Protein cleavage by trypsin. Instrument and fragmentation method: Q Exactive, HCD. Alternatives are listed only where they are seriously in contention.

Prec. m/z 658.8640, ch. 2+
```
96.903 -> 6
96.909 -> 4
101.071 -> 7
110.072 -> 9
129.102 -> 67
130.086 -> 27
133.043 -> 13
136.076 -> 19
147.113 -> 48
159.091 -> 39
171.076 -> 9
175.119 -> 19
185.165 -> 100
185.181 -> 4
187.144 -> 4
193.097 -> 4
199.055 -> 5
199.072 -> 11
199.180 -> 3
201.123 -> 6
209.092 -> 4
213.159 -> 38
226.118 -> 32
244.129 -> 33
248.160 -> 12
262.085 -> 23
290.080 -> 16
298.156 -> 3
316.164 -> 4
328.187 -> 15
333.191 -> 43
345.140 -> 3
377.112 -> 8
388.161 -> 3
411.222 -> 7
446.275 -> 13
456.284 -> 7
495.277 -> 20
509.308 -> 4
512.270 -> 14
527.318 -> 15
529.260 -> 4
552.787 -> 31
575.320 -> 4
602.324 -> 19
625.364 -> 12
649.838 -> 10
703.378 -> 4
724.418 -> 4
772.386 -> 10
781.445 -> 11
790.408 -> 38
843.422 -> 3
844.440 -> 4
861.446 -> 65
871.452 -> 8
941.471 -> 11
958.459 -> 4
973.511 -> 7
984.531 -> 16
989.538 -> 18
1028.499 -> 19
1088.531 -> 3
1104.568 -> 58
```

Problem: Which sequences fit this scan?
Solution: IVDKASQELWK
Estimated confidence: 99%

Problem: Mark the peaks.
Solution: 101.071 immonium Q | 129.102 y1-H2O+ | 130.086 y1-NH3+ | 147.113 y1+ | 159.091 immonium W | 185.165 a2+ | 213.159 b2+ | 244.129 int. DK | 316.164 y2-NH3+ | 328.187 b3+ | 333.191 y2+ | 345.140 int. SQE | 446.275 y3+ | 456.284 b4+ | 495.277 y8++ | 509.308 b5-H2O+ | 527.318 b5+ | 552.787 y9++ | 575.320 y4+ | 602.324 y10++ | 703.378 y5+ | 790.408 y6+ | 861.446 y7+ | 871.452 b8+ | 984.531 b9+ | 989.538 y8+ | 1104.568 y9+
Looks chimeric with: C[+57.0215]ESC[+57.0215]GVLTYTK, charge 2, m/z 659.29; its peaks: 248.160 y2+ | 290.080 b2+ | 377.112 b3+ | 411.222 y3+ | 512.270 y4+ | 781.445 y7+ | 941.471 y8+